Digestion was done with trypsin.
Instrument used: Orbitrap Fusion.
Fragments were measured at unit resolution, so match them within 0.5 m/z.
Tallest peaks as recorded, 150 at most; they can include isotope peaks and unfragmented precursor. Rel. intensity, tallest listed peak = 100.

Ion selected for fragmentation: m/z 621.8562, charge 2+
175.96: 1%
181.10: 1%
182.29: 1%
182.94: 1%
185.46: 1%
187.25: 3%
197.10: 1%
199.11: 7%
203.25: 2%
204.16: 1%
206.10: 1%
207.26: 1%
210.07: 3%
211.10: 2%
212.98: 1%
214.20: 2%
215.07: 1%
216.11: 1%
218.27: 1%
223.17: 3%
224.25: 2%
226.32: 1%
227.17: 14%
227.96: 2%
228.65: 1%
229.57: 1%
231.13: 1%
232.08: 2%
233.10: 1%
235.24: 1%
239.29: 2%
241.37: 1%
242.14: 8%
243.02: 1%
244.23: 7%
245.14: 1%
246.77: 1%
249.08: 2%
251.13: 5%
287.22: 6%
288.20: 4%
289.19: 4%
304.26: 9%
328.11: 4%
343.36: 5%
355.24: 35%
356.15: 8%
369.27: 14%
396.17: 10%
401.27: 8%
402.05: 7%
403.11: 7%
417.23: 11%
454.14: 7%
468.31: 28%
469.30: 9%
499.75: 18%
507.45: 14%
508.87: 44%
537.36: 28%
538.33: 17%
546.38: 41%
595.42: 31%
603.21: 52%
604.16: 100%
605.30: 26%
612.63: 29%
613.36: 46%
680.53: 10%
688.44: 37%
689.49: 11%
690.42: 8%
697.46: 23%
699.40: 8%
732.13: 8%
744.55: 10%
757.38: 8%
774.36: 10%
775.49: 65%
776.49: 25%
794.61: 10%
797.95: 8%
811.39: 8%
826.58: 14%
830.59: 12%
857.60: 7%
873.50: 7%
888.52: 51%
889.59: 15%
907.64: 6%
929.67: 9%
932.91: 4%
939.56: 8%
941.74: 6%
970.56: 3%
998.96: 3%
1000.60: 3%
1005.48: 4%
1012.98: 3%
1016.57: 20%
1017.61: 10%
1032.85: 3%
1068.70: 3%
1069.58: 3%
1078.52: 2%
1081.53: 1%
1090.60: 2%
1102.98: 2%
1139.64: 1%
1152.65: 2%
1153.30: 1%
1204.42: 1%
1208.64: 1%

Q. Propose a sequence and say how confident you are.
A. LLQISAAELER
Reliability: 99%

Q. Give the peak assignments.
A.
* 775.49 = y7
* 888.52 = y8
* 508.87 = y9++
* 546.38 = y4
* 688.44 = y6
* 355.24 = b3
* 537.36 = b5-H2O
* 468.31 = b4
* 776.49 = y7 13C
* 697.46 = b7
* 1016.57 = y9
* 889.59 = y8 13C
* 826.58 = b8
* 227.17 = b2
* 417.23 = y3
* 689.49 = y6 13C
* 680.53 = b7-NH3
* 1017.61 = y9 13C
* 469.30 = b4 13C
* 304.26 = y2
* 356.15 = b3 13C
* 939.56 = b9
* 757.38 = y7-H2O
* 287.22 = y2-NH3
* 1068.70 = b10

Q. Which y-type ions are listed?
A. y2, y3, y4, y6, y7, y8 and y9.